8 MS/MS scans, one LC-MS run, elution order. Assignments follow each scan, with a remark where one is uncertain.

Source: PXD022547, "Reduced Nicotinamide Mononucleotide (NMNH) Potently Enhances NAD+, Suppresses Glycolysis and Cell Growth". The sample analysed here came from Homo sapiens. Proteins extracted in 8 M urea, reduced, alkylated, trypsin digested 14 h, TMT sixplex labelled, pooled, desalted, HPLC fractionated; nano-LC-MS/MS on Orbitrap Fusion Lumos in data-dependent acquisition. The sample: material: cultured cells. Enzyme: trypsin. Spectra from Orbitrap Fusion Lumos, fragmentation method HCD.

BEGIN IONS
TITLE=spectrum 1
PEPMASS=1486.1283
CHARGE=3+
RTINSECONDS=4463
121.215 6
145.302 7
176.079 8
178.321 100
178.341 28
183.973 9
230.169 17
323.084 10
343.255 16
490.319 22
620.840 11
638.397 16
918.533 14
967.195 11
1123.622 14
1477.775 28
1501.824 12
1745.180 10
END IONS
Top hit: (+229.16)-IFPPETSASVAATPPPSTASAPAAVNSSASADK(+229.16)PLSNMK(+229.16) as its M+1 isotope - uncertain, 60%
Measured neutral mass: 4455.363 Da (M+1 peak)
Peaks accounted for: 918.53 = y6; 638.40 = y7^2+; 1123.62 = y18^2+; 1477.78 = y26^2+; 343.26 = b1; 490.32 = b2; 1501.82 = b13; 230.17 = whole tag

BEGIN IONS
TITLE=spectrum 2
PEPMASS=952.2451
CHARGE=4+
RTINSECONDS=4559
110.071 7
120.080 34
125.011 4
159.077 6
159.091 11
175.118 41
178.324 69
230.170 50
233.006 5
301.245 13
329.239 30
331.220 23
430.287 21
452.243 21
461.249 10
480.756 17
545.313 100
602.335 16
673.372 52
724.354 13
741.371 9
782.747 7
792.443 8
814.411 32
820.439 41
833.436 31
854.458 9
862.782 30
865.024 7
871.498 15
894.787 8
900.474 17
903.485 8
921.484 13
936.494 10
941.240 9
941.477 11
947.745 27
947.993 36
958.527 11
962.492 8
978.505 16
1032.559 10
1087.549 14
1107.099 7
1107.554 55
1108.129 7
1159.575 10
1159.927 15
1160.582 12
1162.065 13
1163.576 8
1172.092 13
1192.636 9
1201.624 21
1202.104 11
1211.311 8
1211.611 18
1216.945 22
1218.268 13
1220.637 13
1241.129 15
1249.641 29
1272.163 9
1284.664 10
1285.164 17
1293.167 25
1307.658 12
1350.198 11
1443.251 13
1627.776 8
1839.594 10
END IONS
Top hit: (+229.16)-VTN(+0.98)GAFTGEISPGMIK(+229.16)DC(+57.02)GATWVVLGHSERR as its M+1 isotope - probable, 90%
Theoretical neutral mass: 3803.9493 Da; Bond coverage: 17 of 30; Measured neutral mass: 3804.951 Da (M+1 peak); Order taken from the database: P12-M14, I15-D17, C18-V24, G26-E29
Peaks accounted for: 175.12 = y1; 331.22 = y2; 741.37 = y6; 854.46 = y7; 814.41 = y14^2+; 1107.10 = y17^2+; 1249.64 = y20^2+; 833.44 = y20^3+; 1293.17 = y21^2+; 1087.55 = y28^3+; 1159.58 = y30^3+; 329.24 = b1; 430.29 = b2; 545.31 = b3; 602.34 = b4; 673.37 = b5; 820.44 = b6; 921.48 = b7; 978.51 = b8; 1107.55 = b9; 1220.64 = b10; 1307.66 = b11; 724.35 = y6-17; 936.49 = y8-17; 1241.13 = y20-17^2+; 1284.66 = y21-17^2+; 903.49 = b7-18; 1160.58 = b18-18^2+; 301.25 = a1; 792.44 = a6; 1192.64 = a10; 947.75 = precursor-17^4+; 159.08 = TG internal; 110.07 = immonium H; 120.08 = immonium F; 159.09 = immonium W; 230.17 = whole tag; 947.99 = precursor-17^4+ 13C; 1285.16 = y21-17^2+ 13C

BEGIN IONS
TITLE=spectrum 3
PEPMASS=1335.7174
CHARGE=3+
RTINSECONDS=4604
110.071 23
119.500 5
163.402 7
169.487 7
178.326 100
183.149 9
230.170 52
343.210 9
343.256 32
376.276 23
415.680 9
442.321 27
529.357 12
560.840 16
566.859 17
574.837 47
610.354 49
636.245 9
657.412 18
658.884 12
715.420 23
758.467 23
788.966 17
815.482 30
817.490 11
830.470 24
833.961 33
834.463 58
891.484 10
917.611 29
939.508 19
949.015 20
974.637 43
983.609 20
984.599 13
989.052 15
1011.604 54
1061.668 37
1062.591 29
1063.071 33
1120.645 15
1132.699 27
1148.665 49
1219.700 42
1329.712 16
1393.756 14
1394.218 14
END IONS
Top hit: (+229.16)-LVSQTGPVHAPIFTMSVEVDGNSFEASGPSK(+229.16)K(+229.16) as its M+1 isotope - secure, 99%
Theoretical neutral mass: 4003.1333 Da; Bond coverage: 20 of 31; Measured neutral mass: 4004.130 Da (M+1 peak); Order taken from the database: P7-V8, T14-E18, G21-E25, P29-K31
Peaks accounted for: 376.28 = y1; 917.61 = y4; 974.64 = y5; 1061.67 = y6; 1132.70 = y7; 566.86 = y7^2+; 833.96 = y12^2+; 891.48 = y13^2+; 343.26 = b1; 442.32 = b2; 529.36 = b3; 657.41 = b4; 758.47 = b5; 815.48 = b6; 1011.60 = b8; 1148.67 = b9; 574.84 = b9^2+; 1219.70 = b10; 610.35 = b10^2+; 658.88 = b11^2+; 715.42 = b12^2+; 788.97 = b13^2+; 1062.59 = b18^2+; 830.47 = b14-18^2+; 939.51 = b16-18^2+; 989.05 = b17-18^2+; 983.61 = a8; 1329.71 = precursor-17^3+; 110.07 = immonium H; 230.17 = whole tag; 834.46 = y12^2+ 13C

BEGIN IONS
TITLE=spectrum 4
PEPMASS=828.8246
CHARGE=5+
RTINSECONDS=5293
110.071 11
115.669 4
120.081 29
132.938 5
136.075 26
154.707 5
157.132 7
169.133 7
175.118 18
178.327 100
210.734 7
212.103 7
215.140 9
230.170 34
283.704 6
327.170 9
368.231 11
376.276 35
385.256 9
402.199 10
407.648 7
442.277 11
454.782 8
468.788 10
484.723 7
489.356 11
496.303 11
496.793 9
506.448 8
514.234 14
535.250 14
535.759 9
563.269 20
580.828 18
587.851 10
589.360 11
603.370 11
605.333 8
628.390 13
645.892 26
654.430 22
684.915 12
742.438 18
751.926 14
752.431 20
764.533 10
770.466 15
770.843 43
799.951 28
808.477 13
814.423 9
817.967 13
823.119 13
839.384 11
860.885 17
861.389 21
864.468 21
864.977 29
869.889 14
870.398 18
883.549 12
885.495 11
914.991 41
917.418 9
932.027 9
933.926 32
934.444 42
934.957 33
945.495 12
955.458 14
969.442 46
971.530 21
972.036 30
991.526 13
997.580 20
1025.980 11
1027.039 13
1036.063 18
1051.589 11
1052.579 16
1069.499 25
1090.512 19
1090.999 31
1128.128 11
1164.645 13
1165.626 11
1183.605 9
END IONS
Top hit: (+229.16)-SMDFEEAERSEP(+15.99)TQALELTEDDIK(+229.16)EDGIVPLR as its M+3 isotope - probable, 85%
Theoretical neutral mass: 4136.0513 Da; Bond coverage: 15 of 31; Measured neutral mass: 4139.087 Da (M+3 peak); Order taken from the database: S1-D3, F4-E5, E6-E11, P12-Q14, A15-L16, K24-D26, G27-V29, P30-L31
Peaks accounted for: 175.12 = y1; 385.26 = y3; 654.43 = y6; 628.39 = y9^2+; 684.92 = y10^2+; 742.44 = y11^2+; 799.95 = y12^2+; 864.47 = y13^2+; 914.99 = y14^2+; 971.53 = y15^2+; 1036.06 = y16^2+; 1128.13 = y18^2+; 752.43 = y18^3+; 563.27 = b3; 839.38 = b5; 770.84 = b11^2+; 368.23 = y3-17; 1027.04 = y16-18^2+; 120.08 = immonium F; 230.17 = whole tag; 864.98 = y13^2+ 13C; 972.04 = y15^2+ 13C

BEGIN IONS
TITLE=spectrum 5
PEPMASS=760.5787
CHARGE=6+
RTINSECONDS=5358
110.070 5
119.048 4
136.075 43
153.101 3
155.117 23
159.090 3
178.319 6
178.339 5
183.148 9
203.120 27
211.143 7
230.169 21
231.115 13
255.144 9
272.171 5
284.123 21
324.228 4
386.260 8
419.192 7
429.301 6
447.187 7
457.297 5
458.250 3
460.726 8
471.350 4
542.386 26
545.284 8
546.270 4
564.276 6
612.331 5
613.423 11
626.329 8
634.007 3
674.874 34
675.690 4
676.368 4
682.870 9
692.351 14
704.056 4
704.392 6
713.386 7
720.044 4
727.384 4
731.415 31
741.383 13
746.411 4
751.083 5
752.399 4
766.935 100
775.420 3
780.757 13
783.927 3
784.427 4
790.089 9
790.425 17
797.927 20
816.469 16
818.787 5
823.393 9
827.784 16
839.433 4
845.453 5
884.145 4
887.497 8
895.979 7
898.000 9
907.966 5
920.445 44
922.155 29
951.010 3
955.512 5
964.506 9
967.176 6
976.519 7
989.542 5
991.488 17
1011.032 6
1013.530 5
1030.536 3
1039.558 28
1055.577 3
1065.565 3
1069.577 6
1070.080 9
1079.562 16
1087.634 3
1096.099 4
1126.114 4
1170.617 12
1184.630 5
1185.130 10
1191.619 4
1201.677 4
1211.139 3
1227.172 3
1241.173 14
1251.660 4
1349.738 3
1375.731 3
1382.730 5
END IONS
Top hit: VMIGENVDEK(+229.16)HLPTLDHPIIPADYVAIK(+229.16)APMFSWPR - secure, 99%
Theoretical neutral mass: 4557.4322 Da; Bond coverage: 21 of 35; Measured neutral mass: 4557.429 Da; Order taken from the database: V1-M2, I3-H11, P13-D16, P21-A22, P35-R36
Peaks accounted for: 272.17 = y2; 458.25 = y3; 545.28 = y4; 692.35 = y5; 823.39 = y6; 920.45 = y7; 460.73 = y7^2+; 991.49 = y8; 674.87 = y9^2+; 731.42 = y10^2+; 766.94 = y11^2+; 816.47 = y12^2+; 898.00 = y13^2+; 955.51 = y14^2+; 1039.56 = y16^2+; 1096.10 = y17^2+; 231.12 = b2; 741.38 = b11^2+; 797.93 = b12^2+; 1011.03 = b16^2+; 1079.56 = b17^2+; 720.04 = b17^3+; 752.40 = b18^3+; 1184.63 = b19^2+; 790.09 = b19^3+; 1241.17 = b20^2+; 827.78 = b20^3+; 1382.73 = b23^2+; 922.16 = b23^3+; 976.52 = b24^3+; 255.14 = y2-17; 203.12 = a2; 183.15 = LP-28 internal; 211.14 = LP internal; 284.12 = PAD internal; 324.23 = PII internal; 429.30 = K(+229.16)A internal; 447.19 = PADY internal; 471.35 = IK(+229.16) internal; 542.39 = AIK(+229.16) internal; 564.28 = PTLDH internal; 613.42 = AIK(+229.16)A internal; 110.07 = immonium H; 136.08 = immonium Y; 159.09 = immonium W; 230.17 = whole tag; 790.43 = b19^3+ 13C; 1185.13 = b19^2+ 13C

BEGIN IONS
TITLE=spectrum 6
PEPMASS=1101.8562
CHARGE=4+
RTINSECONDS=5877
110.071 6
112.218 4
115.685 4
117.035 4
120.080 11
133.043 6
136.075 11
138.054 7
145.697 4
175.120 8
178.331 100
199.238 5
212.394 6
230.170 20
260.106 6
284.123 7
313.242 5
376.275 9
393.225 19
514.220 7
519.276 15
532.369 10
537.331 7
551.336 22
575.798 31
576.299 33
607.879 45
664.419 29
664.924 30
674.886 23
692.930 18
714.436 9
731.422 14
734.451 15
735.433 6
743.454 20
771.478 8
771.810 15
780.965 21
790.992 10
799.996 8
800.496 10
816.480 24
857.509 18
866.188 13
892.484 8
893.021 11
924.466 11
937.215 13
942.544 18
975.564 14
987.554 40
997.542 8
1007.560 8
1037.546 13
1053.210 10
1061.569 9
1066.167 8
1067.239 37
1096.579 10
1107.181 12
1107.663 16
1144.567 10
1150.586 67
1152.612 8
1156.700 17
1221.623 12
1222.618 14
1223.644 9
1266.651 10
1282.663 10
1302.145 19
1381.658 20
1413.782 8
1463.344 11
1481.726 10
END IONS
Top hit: (+229.16)-K(+229.16)QSLGELIGTLN(+0.98)AAK(+229.16)VPADTEVVC(+57.02)APPTAYIDFAR - secure, 98%
Theoretical neutral mass: 4403.4019 Da; Bond coverage: 17 of 34; Measured neutral mass: 4403.396 Da; Order taken from the database: K1-E6, A14-K15, P17-E21, P26-D32, F33-A34
Peaks accounted for: 175.12 = y1; 393.23 = y3; 1150.59 = y10; 575.80 = y10^2+; 1221.62 = y11; 1381.66 = y12; 551.34 = b6^2+; 607.88 = b7^2+; 664.42 = b8^2+; 692.93 = b9^2+; 743.45 = b10^2+; 800.00 = b11^2+; 857.51 = b12^2+; 893.02 = b13^2+; 1107.18 = b15^2+; 1156.70 = b16^2+; 771.48 = b16^3+; 942.54 = b21^3+; 975.56 = b22^3+; 1266.65 = y21-17^2+; 734.45 = b10-18^2+; 790.99 = b11-18^2+; 284.12 = PAD internal; 120.08 = immonium F; 133.04 = immonium C(cam); 136.08 = immonium Y; 230.17 = whole tag; 576.30 = y10^2+ 13C; 664.92 = b8^2+ 13C; 771.81 = b16^3+ 13C; 800.50 = b11^2+ 13C; 1222.62 = y11 13C

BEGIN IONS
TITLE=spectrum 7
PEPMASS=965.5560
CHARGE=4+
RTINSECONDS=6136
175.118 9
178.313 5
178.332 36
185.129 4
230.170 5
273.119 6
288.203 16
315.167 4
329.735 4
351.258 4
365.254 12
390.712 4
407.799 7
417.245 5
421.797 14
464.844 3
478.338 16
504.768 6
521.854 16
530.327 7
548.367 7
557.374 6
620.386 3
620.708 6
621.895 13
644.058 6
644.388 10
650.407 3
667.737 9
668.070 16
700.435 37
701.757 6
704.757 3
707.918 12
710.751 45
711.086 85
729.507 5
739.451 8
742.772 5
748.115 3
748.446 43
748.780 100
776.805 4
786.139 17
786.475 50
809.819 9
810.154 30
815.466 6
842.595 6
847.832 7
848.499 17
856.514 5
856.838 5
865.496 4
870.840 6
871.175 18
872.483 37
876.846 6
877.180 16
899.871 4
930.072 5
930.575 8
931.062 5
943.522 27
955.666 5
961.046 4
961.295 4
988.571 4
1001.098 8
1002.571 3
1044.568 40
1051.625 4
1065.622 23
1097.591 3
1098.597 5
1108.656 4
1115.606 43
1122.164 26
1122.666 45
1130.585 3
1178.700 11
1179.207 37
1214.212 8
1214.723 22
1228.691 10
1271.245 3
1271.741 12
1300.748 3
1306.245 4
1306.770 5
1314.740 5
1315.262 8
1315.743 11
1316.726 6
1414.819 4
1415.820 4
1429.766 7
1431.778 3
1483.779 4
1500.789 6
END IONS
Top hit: (+229.16)-K(+229.16)AAIISAEGDSK(+229.16)AAELIANSLATAGDGLIELR as its M+3 isotope - secure, 99%
Theoretical neutral mass: 3855.1926 Da; Bond coverage: 28 of 31; Measured neutral mass: 3858.195 Da (M+3 peak); Order taken from the database: K1-A2, S11-K12, G27-L28
Peaks accounted for: 175.12 = y1; 288.20 = y2; 417.25 = y3; 530.33 = y4; 700.44 = y6; 815.47 = y7; 872.48 = y8; 943.52 = y9; 1044.57 = y10; 1115.61 = y11; 1228.69 = y12; 1429.77 = y14; 1500.79 = y15; 329.74 = b2^2+; 729.51 = b3; 365.25 = b3^2+; 842.60 = b4; 421.80 = b4^2+; 955.67 = b5; 478.34 = b5^2+; 521.85 = b6^2+; 557.37 = b7^2+; 621.90 = b8^2+; 650.41 = b9^2+; 1414.82 = b10; 707.92 = b10^2+; 930.07 = b12^2+; 620.39 = b12^3+; 644.06 = b13^3+; 1001.10 = b14^2+; 667.74 = b14^3+; 1065.62 = b15^2+; 710.75 = b15^3+; 1122.16 = b16^2+; 748.45 = b16^3+; 1178.70 = b17^2+; 786.14 = b17^3+; 1214.21 = b18^2+; 809.82 = b18^3+; 1271.25 = b19^2+; 847.83 = b19^3+; 876.85 = b20^3+; 1097.59 = y11-18; 1483.78 = y15-17; 548.37 = b7-18^2+; 1306.25 = b20-17^2+; 185.13 = AI internal; 273.12 = ANS internal; 315.17 = NSL internal; 230.17 = whole tag; 644.39 = b13^3+ 13C; 668.07 = b14^3+ 13C; 711.09 = b15^3+ 13C; 748.78 = b16^3+ 13C; 786.48 = b17^3+ 13C; 810.15 = b18^3+ 13C; 877.18 = b20^3+ 13C; 930.58 = b12^2+ 13C; 1098.60 = y11-18 13C; 1122.67 = b16^2+ 13C; 1179.21 = b17^2+ 13C; 1214.72 = b18^2+ 13C; 1271.74 = b19^2+ 13C; 1415.82 = b10 13C

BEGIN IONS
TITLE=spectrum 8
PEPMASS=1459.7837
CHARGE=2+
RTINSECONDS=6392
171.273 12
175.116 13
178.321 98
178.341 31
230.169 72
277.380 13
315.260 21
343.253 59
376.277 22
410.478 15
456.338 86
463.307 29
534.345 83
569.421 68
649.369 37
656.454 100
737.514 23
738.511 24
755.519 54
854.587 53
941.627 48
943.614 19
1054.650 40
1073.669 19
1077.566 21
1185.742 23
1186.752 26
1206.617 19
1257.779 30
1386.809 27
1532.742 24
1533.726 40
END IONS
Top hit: (+229.16)-ILLSVVSMLAEPNDESGANVDASK(+229.16) as its M+1 isotope - secure, 98%
Theoretical neutral mass: 2916.5520 Da; Bond coverage: 15 of 23; Measured neutral mass: 2917.553 Da (M+1 peak); Order taken from the database: M8-L9, A10-E11, P12-D14, S16-V20
Peaks accounted for: 376.28 = y1; 463.31 = y2; 534.35 = y3; 649.37 = y4; 1077.57 = y9; 1206.62 = y10; 1532.74 = y13; 343.25 = b1; 456.34 = b2; 569.42 = b3; 656.45 = b4; 755.52 = b5; 854.59 = b6; 941.63 = b7; 1185.74 = b9; 737.51 = b5-18; 1054.65 = b8-18; 315.26 = a1; 230.17 = whole tag; 738.51 = b5-18 13C; 1186.75 = b9 13C